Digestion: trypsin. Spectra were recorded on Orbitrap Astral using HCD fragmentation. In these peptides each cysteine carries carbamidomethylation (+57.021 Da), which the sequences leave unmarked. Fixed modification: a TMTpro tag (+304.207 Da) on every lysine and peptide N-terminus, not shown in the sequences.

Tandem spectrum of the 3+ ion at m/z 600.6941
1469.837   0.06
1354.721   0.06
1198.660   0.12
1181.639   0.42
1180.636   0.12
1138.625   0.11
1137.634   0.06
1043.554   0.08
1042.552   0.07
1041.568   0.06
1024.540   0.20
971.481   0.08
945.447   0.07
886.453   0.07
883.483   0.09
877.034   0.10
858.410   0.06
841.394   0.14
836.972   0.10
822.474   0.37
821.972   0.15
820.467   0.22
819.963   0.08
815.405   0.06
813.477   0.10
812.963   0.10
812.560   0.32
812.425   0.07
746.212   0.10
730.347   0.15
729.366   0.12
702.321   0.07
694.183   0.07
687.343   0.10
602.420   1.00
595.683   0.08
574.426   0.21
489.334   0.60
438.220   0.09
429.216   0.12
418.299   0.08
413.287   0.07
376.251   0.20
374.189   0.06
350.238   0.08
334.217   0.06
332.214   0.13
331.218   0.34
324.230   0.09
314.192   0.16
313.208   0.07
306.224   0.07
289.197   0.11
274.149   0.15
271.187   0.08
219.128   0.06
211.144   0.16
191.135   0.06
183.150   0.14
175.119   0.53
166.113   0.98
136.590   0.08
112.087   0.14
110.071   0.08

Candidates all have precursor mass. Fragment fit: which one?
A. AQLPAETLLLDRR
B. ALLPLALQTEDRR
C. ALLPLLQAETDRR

ALLPLLQAETDRR, labeled C. b and y ions matched: 6 for A, 10 for B and 13 for C.

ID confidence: near certain, 99%
Fragment ions: y1 175.119, y2 331.218, y2²⁺ 166.113, y4²⁺ 274.149, y6²⁺ 374.189, y7²⁺ 438.220, y10 1198.660, b1 376.251, b2 489.334, b3 602.420, b5 812.560, b11 1469.837, b12²⁺ 813.477, y2-H2O 313.208, y2-NH3 314.192, y3-NH3 429.216, y6-H2O 729.366, y6-NH3 730.347, y7-NH3 858.410, y8-NH3 971.481, y10-H2O 1180.636, y10-NH3 1181.639, a3 574.426, internal LP-CO 183.150, internal LP 211.144, Imm-R-NH3 112.087